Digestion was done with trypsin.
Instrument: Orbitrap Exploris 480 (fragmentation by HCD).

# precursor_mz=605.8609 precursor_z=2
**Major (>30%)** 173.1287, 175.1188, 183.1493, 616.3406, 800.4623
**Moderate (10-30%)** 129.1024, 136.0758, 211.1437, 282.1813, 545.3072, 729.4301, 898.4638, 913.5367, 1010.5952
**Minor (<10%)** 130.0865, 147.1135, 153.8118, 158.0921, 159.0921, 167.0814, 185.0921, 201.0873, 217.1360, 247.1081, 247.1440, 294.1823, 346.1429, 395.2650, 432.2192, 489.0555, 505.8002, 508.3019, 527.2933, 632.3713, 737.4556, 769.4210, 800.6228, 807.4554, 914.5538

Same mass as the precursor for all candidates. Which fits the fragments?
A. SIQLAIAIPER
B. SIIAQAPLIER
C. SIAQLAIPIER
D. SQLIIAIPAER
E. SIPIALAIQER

Option E. Matched b and y ions stand at 3 for A, 3 for B, 3 for C, 1 for D and 9 for E.

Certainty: 99%
Interpreted peaks:
| m/z | ion |
|---|---|
| 158.0921 | y1-NH3+ |
| 173.1287 | a2+ |
| 175.1188 | y1+ |
| 183.1493 | int. IP-CO |
| 211.1437 | int. IP |
| 282.1813 | int. PIA |
| 395.2650 | int. IPIA |
| 432.2192 | y3+ |
| 505.8002 | y9++ |
| 527.2933 | y4-H2O+ |
| 545.3072 | y4+ |
| 616.3406 | y5+ |
| 729.4301 | y6+ |
| 800.4623 | y7+ |
| 913.5367 | y8+ |
| 1010.5952 | y9+ |